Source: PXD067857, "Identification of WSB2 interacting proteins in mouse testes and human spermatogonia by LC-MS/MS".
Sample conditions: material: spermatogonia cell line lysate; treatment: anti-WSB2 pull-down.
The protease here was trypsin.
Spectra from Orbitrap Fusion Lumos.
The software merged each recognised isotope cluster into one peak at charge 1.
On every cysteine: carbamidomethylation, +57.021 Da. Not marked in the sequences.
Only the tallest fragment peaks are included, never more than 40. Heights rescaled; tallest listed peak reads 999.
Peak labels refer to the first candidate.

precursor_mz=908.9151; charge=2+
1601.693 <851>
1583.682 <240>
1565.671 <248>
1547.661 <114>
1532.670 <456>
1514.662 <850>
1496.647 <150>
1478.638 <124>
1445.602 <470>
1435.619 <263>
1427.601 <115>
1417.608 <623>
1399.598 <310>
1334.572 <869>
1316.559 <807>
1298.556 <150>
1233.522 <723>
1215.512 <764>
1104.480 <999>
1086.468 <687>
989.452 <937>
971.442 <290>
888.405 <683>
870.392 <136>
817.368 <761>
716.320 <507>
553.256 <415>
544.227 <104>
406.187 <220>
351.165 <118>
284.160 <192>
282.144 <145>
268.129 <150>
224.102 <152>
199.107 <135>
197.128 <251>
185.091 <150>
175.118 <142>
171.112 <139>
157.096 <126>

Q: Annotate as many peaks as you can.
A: 175.118 y1+ | 406.187 y3+ | 553.256 y4+ | 716.320 y5+ | 817.368 y6+ | 888.405 y7+ | 989.452 y8+ | 1104.480 y9+ | 1233.522 y10+ | 870.392 y7-H2O+ | 971.442 y8-H2O+ | 1086.468 y9-H2O+ | 544.227 y9-NH3++ | 1215.512 y10-H2O+

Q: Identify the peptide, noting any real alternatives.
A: NNLKNEDTATYFCAR - near certain

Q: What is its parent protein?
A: Anti-CEA 79 single chain Fv (Q921A6, Mus musculus), residues 84 to 98; the same sequence is also encoded elsewhere (other genes: 3).